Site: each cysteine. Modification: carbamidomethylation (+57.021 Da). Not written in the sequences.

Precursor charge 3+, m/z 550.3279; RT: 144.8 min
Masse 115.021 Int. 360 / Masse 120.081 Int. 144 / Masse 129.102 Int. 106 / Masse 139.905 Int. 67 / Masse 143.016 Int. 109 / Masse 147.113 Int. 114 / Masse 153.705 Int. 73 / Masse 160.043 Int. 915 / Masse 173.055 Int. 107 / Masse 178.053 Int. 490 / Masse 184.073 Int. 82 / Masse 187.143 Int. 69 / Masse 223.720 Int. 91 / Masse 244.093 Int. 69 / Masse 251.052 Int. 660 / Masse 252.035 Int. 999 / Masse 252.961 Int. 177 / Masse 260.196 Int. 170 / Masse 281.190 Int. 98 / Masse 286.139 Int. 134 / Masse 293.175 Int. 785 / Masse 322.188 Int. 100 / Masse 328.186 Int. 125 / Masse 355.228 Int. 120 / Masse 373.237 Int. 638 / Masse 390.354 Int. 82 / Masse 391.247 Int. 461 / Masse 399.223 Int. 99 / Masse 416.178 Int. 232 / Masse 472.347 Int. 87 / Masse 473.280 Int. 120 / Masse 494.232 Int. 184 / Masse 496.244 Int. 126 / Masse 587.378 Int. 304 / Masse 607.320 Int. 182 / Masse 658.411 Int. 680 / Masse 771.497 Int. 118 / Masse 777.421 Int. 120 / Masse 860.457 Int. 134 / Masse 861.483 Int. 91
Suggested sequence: DGALHIIGTLADVLLK
Est. probability: 0.99
Alternative assignments: none found
PTMs: none | Molecular formula: C75H129N19O22 | Calculated monoisotopic mass: 1647.9560 Da | Explained intensity: 30% | Bond coverage: 12 of 15 | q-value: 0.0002 | From protein: Importin N-terminal domain-containing protein (NEMVEDRAFT_v1g177781, A7RH01) | Residues: 391-406 | Taxon: Nematostella vectensis | Residues whose order the peaks leave open: D1-G2, L4-H5, I7-G8
Annotated peaks:
  129.102 y1-H2O+
  147.113 y1+
  173.055 b2+
  187.143 y3++
  244.093 b3+
  260.196 y2+
  286.139 internal ADV
  322.188 internal ALH
  328.186 internal DVL
  399.223 internal LADV
  472.347 y4+
  494.232 b5+
  587.378 y5+
  607.320 b6+
  658.411 y6+
  771.497 y7+
  777.421 b8+
  860.457 b9-H2O+

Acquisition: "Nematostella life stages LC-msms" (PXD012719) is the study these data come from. Sample species: Nematostella vectensis. The proteins had been digested by trypsin. Instrument: Q Exactive, HCD.